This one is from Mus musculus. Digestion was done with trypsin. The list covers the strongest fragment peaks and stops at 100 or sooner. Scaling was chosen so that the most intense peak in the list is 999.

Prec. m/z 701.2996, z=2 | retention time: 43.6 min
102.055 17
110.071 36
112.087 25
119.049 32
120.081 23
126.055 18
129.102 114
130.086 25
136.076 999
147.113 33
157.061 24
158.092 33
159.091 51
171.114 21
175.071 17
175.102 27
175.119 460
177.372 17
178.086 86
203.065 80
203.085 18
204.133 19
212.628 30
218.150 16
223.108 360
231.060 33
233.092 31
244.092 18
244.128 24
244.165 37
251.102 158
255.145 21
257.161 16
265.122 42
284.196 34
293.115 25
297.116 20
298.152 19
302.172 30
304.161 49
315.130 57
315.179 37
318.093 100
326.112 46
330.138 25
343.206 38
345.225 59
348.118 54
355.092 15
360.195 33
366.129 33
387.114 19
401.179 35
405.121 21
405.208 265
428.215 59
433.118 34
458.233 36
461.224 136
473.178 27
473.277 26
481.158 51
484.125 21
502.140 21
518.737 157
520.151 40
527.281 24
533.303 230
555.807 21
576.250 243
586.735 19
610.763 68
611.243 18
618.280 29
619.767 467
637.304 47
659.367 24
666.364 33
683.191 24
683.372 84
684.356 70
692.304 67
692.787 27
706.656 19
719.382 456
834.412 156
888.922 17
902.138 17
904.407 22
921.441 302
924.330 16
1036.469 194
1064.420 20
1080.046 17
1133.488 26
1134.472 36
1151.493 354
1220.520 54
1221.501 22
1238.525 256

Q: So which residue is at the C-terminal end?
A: Arginine (R)

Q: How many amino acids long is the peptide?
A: It has 11 residues.

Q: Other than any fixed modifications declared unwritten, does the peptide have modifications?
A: No modification to report.

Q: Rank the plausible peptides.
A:
* YSDDSDWKTER | confident

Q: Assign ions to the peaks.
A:
mz,ion
175.119,y1 +R
304.161,y2 +E
405.208,y3 +T
533.303,y4 +K
719.382,y5 +W
360.195,y5²⁺
834.412,y6 +D
921.441,y7 +S
461.224,y7²⁺
1036.469,y8 +D
518.737,y8²⁺
1151.493,y9 +D
576.250,y9²⁺
1238.525,y10 +S
619.767,y10²⁺
251.102,b2 +YS
366.129,b3 +D
481.158,b4 +D
158.092,y1-NH3
904.407,y7-NH3
1133.488,y9-H2O
1134.472,y9-NH3
1220.520,y10-H2O
1221.501,y10-NH3
610.763,y10-H2O²⁺
233.092,b2-H2O
348.118,b3-H2O
223.108,a2
692.787,precursor-NH3²⁺
175.071,internal SD-CO
203.065,internal SD
231.060,internal DD
315.179,internal WK
318.093,internal SDD
405.121,internal SDDS
433.118,internal DDSD
102.055,immonium E
112.087,immonium R-NH3
136.076,immonium Y
159.091,immonium W

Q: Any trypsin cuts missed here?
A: 1, C-terminal to K8.

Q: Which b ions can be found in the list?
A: b2, b3 and b4.

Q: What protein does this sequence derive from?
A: Transmembrane protein 176B (Tmem176b, Q9R1Q6), residues 176 to 186.